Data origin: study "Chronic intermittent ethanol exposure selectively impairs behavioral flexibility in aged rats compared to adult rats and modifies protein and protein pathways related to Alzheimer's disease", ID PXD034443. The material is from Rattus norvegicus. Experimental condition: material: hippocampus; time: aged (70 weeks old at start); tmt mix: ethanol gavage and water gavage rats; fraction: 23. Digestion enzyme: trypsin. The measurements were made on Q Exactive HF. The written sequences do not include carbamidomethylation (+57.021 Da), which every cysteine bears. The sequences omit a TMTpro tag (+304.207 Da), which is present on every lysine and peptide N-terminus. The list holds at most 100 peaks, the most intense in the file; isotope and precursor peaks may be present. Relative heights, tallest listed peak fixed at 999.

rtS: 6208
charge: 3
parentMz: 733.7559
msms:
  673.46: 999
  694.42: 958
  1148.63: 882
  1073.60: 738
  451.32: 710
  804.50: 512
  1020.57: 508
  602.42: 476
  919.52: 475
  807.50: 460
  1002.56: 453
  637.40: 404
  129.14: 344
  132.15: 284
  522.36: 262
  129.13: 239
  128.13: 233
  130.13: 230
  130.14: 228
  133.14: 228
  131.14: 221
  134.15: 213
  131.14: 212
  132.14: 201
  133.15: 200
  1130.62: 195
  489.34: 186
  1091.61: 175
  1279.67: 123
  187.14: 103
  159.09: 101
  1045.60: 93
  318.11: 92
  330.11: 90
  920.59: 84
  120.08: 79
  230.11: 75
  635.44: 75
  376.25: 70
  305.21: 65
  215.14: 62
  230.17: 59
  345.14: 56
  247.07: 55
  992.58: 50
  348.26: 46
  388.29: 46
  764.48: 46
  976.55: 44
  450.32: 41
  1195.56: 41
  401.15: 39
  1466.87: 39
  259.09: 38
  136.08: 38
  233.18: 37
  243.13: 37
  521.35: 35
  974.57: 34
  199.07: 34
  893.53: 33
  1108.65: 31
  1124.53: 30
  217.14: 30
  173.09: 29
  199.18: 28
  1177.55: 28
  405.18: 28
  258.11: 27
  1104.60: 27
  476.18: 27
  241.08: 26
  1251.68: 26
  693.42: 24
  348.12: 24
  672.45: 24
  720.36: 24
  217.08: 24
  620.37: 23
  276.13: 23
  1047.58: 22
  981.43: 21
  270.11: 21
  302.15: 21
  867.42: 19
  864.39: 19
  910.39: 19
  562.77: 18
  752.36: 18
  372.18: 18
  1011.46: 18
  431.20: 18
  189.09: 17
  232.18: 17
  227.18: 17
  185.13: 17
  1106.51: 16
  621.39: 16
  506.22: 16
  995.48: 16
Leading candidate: AIIAMDTAGMILGWK [high]
Modifications: only the fixed ones; Elemental formula: C88[13C]14H169N19[15N]4O25S2; Intensity explained: 87%; Bond coverage: 14 of 14; From protein: Presenilin-associated rhomboid-like protein, mitochondrial (Parl, Q3B8P0); Position in protein: 312-326; Taxon: Rattus norvegicus; Residues whose order the peaks leave open: none
Identified fragments:
mz,ion
128.13,reporter ion
129.13,reporter ion
129.14,reporter ion
130.13,reporter ion
130.14,reporter ion
131.14,reporter ion
131.14,reporter ion
132.14,reporter ion
132.15,reporter ion
133.14,reporter ion
133.15,reporter ion
134.15,reporter ion
159.09,immonium W
173.09,internal TA
185.13,internal IA
189.09,internal DT-CO
199.07,internal DT-H2O
199.18,internal II-CO
217.08,internal DT
227.18,internal II
230.11,internal TAG
247.07,internal MD
302.15,internal GMI
305.21,cleaved tag
318.11,internal AMD
330.11,internal MDT-H2O
345.14,internal DTAG
348.12,internal MDT
348.26,a1
376.25,b1
431.20,internal IAMD
451.32,y1
489.34,b2
602.42,b3
620.37,y2-NH3
637.40,y2
673.46,b4
694.42,y3
804.50,b5
807.50,y4
919.52,b6
920.59,y5
992.58,a7
1002.56,b7-H2O
1020.57,b7
1073.60,b8-H2O
1091.61,b8
1108.65,y7
1130.62,b9-H2O
1148.63,b9
1251.68,a10
1279.67,b10